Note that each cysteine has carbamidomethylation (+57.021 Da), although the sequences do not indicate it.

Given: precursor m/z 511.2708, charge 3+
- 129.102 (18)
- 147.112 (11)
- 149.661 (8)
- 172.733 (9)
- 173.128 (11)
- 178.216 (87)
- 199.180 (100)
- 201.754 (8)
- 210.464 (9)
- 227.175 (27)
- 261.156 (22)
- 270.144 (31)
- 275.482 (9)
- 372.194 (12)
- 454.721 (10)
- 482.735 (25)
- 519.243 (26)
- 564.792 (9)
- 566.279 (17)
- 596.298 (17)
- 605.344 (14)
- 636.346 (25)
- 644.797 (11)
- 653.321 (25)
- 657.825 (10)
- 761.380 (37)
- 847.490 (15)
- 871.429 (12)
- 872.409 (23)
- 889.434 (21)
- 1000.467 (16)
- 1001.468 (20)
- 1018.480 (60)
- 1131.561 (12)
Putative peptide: IISSIEQK[GG]EENK
Estimated confidence: 0.99
Alternatives: -
Elemental formula: C64H110N18O25
Calculated mass: 1530.7890 Da
Error: +1.1 ppm
Cleavages seen: 8 of 11
Residues whose order the peaks leave open: none
Annotated peaks:
- 129.102 (18) (y1-H2O)
- 147.112 (11) (y1)
- 149.661 (8) (?)
- 172.733 (9) (?)
- 173.128 (11) (?)
- 178.216 (87) (?)
- 199.180 (100) (a2)
- 201.754 (8) (?)
- 210.464 (9) (?)
- 227.175 (27) (b2)
- 261.156 (22) (y2)
- 270.144 (31) (?)
- 275.482 (9) (?)
- 372.194 (12) (y3-H2O)
- 454.721 (10) (?)
- 482.735 (25) (?)
- 519.243 (26) (y4)
- 564.792 (9) (?)
- 566.279 (17) (y8++)
- 596.298 (17) (?)
- 605.344 (14) (?)
- 636.346 (25) (?)
- 644.797 (11) (y10-NH3++)
- 653.321 (25) (y10++)
- 657.825 (10) (?)
- 761.380 (37) (y5)
- 847.490 (15) (?)
- 871.429 (12) (y6-H2O)
- 872.409 (23) (y6-NH3)
- 889.434 (21) (y6)
- 1000.467 (16) (y7-H2O)
- 1001.468 (20) (y7-NH3)
- 1018.480 (60) (y7)
- 1131.561 (12) (y8)

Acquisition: The sample is from Homo sapiens. Sample conditions: strain: HEK293T; material: cells; extract: K-ε-GG ubiquitin remnant peptide enrichment. Proteolytic enzyme: trypsin. Mass spectrometer: Orbitrap Fusion Lumos. Fragmentation method: HCD.